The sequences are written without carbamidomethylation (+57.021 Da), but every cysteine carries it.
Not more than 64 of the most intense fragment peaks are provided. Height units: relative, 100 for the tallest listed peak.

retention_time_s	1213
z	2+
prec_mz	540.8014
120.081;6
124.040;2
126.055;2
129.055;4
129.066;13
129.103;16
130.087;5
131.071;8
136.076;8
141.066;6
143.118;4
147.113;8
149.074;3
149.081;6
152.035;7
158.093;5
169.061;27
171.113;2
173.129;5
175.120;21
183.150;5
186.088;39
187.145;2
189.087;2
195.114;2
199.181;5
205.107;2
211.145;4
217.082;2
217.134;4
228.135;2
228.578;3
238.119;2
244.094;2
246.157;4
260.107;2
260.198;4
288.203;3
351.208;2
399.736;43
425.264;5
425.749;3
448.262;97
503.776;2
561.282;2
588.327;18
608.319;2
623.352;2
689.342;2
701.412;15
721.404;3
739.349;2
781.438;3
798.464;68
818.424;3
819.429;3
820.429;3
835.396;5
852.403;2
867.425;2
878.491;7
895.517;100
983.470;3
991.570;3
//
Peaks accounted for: y1 +R = 175.120; y2 +L = 288.203; y3 +H = 425.264; y4 +Y = 588.327; y5 +L = 701.412; y5^2 = 351.208; y6 +P = 798.464; y6^2 = 399.736; y7 +P = 895.517; y7^2 = 448.262; b2 +GQ = 186.088; y6-NH3 = 781.438; y7-NH3 = 878.491; y8-NH3^2 = 503.776; b2-NH3 = 169.061; a2 = 158.093; internal PL-CO = 183.150; internal PP = 195.114; internal PL = 211.145; internal PPLYH = 608.319; internal PPLYHL = 721.404; imm(Y) = 136.076
Sequence: GQPPLYHLR
Certainty: 99%
Elemental formula: C50H77N15O12
Theoretical neutral mass: 1079.5876 Da
Precursor error: +0.6 ppm
Bonds covered: 7 of 8
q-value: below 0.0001
Measured neutral mass: 1079.588 Da
Residues the ladder does not order: G1-Q2

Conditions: This sample is of Homo sapiens origin. Experimental condition: material: stress granule immunoprecipitate; genotype: FUS P525L; treatment: anti-GFP pull-down (GFP-G3BP1); stress: sodium arsenite 0.5 mM. Proteins were proteolysed with trypsin. Data were collected with HCD fragmentation on Orbitrap Exploris 480.